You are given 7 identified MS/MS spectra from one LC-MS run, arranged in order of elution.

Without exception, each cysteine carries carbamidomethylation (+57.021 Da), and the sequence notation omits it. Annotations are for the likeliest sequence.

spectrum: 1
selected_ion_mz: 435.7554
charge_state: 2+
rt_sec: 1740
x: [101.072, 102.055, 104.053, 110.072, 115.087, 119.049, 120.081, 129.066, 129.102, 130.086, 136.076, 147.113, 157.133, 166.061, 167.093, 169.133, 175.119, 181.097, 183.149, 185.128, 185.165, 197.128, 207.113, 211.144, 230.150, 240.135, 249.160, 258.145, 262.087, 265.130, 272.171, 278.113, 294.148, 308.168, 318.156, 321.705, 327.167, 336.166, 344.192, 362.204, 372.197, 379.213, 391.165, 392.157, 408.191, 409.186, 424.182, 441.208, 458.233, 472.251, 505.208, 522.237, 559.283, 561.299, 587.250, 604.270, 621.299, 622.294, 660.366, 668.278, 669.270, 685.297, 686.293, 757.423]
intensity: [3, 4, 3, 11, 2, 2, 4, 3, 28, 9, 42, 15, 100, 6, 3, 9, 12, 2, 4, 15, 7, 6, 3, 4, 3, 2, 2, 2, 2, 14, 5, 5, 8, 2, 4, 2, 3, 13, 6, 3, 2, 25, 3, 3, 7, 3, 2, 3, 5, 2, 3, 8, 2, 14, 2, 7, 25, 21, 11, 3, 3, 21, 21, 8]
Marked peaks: 147.113 y1; 362.204 y3; 561.299 y5; 660.366 y6; 757.423 y7; 379.213 y7 2+; 211.144 b2; 129.102 y1-H2O; 130.086 y1-NH3; 258.145 y2-NH3; 344.192 y3-H2O; 472.251 y4-H2O; 183.149 a2; 101.072 Imm-Q
First choice: LPVAQSQK
Est. probability: 99%
Also possible: -
Modifications: none
Measured neutral mass: 869.496 Da

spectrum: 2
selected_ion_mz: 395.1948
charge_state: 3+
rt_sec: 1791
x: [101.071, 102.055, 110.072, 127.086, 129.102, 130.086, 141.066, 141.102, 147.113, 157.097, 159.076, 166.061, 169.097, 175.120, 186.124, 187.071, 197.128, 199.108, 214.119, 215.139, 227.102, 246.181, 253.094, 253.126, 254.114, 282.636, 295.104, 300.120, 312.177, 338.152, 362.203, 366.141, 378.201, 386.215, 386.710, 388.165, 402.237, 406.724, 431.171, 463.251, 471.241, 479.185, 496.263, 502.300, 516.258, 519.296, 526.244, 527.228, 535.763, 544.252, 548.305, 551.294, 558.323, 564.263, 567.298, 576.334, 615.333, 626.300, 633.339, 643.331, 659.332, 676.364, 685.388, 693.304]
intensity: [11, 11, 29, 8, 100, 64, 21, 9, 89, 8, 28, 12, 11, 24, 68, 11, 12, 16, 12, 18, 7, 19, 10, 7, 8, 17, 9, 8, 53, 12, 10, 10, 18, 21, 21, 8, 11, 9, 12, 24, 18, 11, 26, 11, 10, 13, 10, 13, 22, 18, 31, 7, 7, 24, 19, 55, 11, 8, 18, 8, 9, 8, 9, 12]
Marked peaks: 175.120 y1; 496.263 y4; 567.298 y5; 187.071 b2; 159.076 a2; 102.055 Imm-E; 110.072 Imm-H
First choice: GEDTTLAPHSR
Est. probability: 90%
Also possible: -
Modifications: none
Measured neutral mass: 1182.563 Da

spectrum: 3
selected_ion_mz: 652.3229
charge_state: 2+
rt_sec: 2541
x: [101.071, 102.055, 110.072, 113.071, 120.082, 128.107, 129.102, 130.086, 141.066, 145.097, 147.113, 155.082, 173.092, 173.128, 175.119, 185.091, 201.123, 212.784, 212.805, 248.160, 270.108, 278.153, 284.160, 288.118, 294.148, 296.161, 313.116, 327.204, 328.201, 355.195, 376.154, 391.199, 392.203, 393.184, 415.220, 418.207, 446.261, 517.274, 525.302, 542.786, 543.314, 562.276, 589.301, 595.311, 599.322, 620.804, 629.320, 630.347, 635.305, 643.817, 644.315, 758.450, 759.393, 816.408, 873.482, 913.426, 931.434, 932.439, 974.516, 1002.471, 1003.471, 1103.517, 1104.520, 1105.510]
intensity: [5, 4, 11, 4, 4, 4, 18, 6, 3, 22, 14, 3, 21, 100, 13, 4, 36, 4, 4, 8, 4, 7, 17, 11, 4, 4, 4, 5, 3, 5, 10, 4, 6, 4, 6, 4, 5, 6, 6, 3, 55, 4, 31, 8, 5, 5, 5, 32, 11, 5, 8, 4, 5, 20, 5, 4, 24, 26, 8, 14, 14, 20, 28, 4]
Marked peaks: 147.113 y1; 248.160 y2; 446.261 y4; 543.314 y5; 630.347 y6; 759.393 y7; 816.408 y8; 931.434 y9; 1002.471 y10; 1103.517 y11; 201.123 b2; 129.102 y1-H2O; 130.086 y1-NH3; 525.302 y5-H2O; 913.426 y9-H2O; 284.160 b3-H2O; 355.195 b4-H2O; 173.128 a2; 145.097 internal TA-CO; 155.082 internal TA-H2O; 173.092 internal TA; 185.091 internal SP; 270.108 internal TAD-H2O; 288.118 internal TAD; 296.161 internal PPT; 102.055 Imm-E; 932.439 y9 iso1; 1003.471 y10 iso1; 1104.520 y11 iso1
First choice: SITADGESPPTTK
Est. probability: 99%
Also possible: -
Modifications: none
Measured neutral mass: 1302.631 Da

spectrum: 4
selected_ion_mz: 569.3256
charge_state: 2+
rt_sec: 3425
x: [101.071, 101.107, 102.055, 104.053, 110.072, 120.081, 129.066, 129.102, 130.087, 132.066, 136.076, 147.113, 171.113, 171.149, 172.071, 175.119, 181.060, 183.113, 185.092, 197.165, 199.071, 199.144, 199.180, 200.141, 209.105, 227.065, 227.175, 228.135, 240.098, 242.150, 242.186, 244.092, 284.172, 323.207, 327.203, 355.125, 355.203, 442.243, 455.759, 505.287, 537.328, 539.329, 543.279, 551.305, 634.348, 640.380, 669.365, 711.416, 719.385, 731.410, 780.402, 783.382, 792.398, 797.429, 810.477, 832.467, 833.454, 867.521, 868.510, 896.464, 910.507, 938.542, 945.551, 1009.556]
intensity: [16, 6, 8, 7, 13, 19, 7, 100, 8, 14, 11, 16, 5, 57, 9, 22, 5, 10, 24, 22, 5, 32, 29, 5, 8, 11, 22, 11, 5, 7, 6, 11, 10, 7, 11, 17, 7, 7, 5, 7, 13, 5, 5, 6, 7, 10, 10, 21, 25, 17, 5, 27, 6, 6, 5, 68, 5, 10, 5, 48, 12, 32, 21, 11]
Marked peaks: 175.119 y1; 783.382 y6; 896.464 y7; 1009.556 y8; 505.287 y8 2+; 242.186 b2; 719.385 y6-CH4SO; 832.467 y7-CH4SO; 945.551 y8-CH4SO; 101.107 a1; 537.328 parent-CH4SO 2+; 101.071 Imm-Q; 104.053 Imm-M; 136.076 Imm-Y
First choice: KILGYM[+15.9949]QLR
Est. probability: 90%
Also possible: -
Modifications: oxidation on M6
Measured neutral mass: 1136.637 Da

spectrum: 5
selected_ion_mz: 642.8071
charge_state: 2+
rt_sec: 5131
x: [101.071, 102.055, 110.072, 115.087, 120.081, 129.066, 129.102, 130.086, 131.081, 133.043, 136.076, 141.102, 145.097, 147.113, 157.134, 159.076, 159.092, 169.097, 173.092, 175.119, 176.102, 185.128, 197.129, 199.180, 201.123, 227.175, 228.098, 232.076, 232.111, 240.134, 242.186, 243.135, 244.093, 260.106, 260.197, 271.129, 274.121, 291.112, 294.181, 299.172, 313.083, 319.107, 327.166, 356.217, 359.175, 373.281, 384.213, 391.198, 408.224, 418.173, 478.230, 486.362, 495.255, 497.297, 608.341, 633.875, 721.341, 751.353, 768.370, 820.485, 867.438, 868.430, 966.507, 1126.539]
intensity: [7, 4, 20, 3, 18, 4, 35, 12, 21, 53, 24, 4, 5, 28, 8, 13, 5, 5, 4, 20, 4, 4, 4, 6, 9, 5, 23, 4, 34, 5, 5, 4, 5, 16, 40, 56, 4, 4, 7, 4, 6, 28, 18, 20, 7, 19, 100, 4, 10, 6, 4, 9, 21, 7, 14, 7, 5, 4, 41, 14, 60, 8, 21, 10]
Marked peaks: 147.113 y1; 294.181 y2; 408.224 y3; 495.255 y4; 608.341 y5; 768.370 y6; 867.438 y7; 966.507 y8; 1126.539 y9; 159.076 b2; 319.107 b3; 418.173 b4; 129.102 y1-H2O; 130.086 y1-NH3; 391.198 y3-NH3; 478.230 y4-NH3; 131.081 a2; 291.112 a3; 359.175 internal CVV; 120.081 Imm-F; 133.043 Imm-C(cam)
First choice: SACVVCLSNFK
Est. probability: 99%
Also possible: -
Modifications: only the fixed ones
Measured neutral mass: 1283.600 Da

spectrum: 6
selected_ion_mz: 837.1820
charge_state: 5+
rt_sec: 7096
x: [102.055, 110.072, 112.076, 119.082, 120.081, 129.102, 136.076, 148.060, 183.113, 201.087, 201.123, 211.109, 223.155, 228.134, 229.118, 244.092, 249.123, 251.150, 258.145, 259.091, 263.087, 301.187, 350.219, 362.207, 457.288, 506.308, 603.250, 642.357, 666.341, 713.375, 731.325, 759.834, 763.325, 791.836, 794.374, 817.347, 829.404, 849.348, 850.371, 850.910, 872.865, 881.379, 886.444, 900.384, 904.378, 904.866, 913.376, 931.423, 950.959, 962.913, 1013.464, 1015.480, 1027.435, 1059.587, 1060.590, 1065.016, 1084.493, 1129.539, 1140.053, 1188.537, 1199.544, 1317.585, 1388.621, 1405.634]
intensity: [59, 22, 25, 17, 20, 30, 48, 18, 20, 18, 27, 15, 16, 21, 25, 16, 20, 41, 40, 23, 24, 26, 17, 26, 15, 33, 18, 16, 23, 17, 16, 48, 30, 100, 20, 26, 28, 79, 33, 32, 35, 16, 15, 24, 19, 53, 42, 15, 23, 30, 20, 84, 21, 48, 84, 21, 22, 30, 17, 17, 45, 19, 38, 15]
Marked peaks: 301.187 y3; 457.288 y4; 1084.493 y9; 763.325 y13 2+; 791.836 y14 2+; 849.348 y15 2+; 913.376 y16 2+; 962.913 y17 2+; 1027.435 y18 2+; 251.150 b2; 350.219 b3; 506.308 b5; 666.341 b6; 829.404 b7; 1188.537 b10; 1317.585 b11; 1388.621 b12; 794.374 b14 2+; 886.444 b16 2+; 950.959 b17 2+; 1015.480 b18 2+; 1065.016 b19 2+; 1129.539 b20 2+; 129.102 y1-H2O; 731.325 y13-CH4SO 2+; 759.834 y14-CH4SO 2+; 817.347 y15-CH4SO 2+; 881.379 y16-CH4SO 2+; 904.378 y16-H2O 2+; 904.866 y16-NH3 2+; 223.155 a2; 201.087 internal EA; 201.123 internal EV-CO; 211.109 internal EV-H2O; 228.134 internal VQ; 229.118 internal EV; 244.092 internal QD; 259.091 internal EE; 102.055 Imm-E; 110.072 Imm-H; 120.081 Imm-F; 136.076 Imm-Y
First choice: HLVGVCYTEEEAKALAEEVEVQDGPNDDGEM[+15.9949]FM[+15.9949]RPGK
Est. probability: 99%
Also possible: -
Modifications: oxidation on M31 and oxidation on M33
Measured neutral mass: 4180.874 Da

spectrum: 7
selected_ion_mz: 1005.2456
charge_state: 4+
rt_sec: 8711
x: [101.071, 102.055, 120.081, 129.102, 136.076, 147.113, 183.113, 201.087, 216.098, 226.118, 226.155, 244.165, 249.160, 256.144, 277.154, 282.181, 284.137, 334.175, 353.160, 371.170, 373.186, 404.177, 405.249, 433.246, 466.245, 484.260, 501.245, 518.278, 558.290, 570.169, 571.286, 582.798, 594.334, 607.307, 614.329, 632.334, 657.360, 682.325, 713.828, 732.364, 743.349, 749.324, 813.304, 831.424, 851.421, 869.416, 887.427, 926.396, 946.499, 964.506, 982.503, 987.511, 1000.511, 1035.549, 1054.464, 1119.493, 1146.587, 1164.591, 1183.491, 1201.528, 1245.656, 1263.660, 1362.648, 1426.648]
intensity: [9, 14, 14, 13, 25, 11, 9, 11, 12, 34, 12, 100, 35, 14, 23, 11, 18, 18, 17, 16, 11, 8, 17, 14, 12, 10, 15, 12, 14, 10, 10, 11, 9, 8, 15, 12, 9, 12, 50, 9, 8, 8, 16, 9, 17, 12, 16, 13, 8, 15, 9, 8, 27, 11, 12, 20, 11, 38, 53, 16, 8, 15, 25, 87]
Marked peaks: 147.113 y1; 244.165 y2; 1054.464 y8; 1201.528 y9; 1426.648 y11; 713.828 y11 2+; 277.154 b2; 334.175 b3; 433.246 b4; 607.307 b6; 851.421 b8; 964.506 b9; 1035.549 b10; 1164.591 b11; 1263.660 b12; 129.102 y1-H2O; 226.155 y2-H2O; 749.324 y6-CH4SO; 1362.648 y11-CH4SO; 946.499 b9-H2O; 1146.587 b11-H2O; 1245.656 b12-H2O; 249.160 a2; 405.249 a4; 201.087 internal AE; 216.098 internal SQ; 226.118 internal PQ; 256.144 internal PW-CO; 284.137 internal PW; 353.160 internal PWS-H2O; 371.170 internal PWS; 373.186 internal PQF; 404.177 internal STSQ; 501.245 internal PQFQ; 558.290 internal PFLAE; 570.169 internal CM[+15.9949]FD; 571.286 internal PWSLS; 614.329 internal PQFQI; 657.360 internal PFLAEV; 101.071 Imm-Q; 102.055 Imm-E; 120.081 Imm-F; 136.076 Imm-Y
First choice: YLGVSSPFLAEVLSEPWSLSTSQIPQFQICM[+15.9949]FDPK
Est. probability: 90%
Also possible: -
Modifications: oxidation on M31
Measured neutral mass: 4016.953 Da

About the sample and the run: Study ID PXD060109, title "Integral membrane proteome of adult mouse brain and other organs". The sample is from Mus musculus. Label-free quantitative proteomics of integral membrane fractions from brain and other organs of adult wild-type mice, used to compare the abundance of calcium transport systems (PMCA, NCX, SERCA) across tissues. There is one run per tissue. Sample conditions: genotype: wild type; material: heart; extract: integral membrane fraction (carbonate-extracted); time: adult. Enzymatic digestion was performed using trypsin.